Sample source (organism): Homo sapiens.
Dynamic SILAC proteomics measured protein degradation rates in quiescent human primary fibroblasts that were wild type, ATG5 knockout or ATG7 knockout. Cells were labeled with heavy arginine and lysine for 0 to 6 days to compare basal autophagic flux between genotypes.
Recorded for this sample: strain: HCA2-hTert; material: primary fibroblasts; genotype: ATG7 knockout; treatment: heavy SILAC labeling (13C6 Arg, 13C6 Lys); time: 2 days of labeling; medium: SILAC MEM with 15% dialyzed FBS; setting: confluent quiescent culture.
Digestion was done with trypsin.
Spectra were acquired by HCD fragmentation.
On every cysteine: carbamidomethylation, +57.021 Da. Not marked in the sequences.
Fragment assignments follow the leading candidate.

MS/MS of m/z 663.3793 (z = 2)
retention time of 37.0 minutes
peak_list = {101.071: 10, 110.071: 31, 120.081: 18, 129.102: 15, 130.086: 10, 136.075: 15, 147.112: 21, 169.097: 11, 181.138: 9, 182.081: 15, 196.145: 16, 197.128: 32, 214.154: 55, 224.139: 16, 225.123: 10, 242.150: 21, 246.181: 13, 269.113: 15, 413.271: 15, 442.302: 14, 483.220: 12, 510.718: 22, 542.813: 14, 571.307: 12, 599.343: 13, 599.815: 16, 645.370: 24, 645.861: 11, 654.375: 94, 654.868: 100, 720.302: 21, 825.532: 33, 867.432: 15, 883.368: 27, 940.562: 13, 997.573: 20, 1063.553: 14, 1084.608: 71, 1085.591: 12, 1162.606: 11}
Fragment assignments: 101.071 a1, 129.102 y1-H2O, 130.086 y1-NH3, 147.112 y1, 197.128 int(PV), 214.154 a2, 224.139 b2-H2O, 225.123 b2-NH3, 242.150 b2, 246.181 y2, 413.271 y7++, 442.302 y4, 483.220 b5-H2O, 542.813 y10++, 599.343 y11++, 654.375 p-H2O++, 654.868 p-NH3++, 825.532 y7, 867.432 b8-NH3, 940.562 y8, 997.573 y9, 1063.553 b10-NH3, 1084.608 y10, 1162.606 b11-NH3
Proposed peptide: QLSGN[Deamidated]NIRPVVK (prob. 0.99)
Error: -1.7 ppm
Share of listed intensity explained: 70%
Bonds covered: 8 of 11
Precursor neutral mass: 1324.744 Da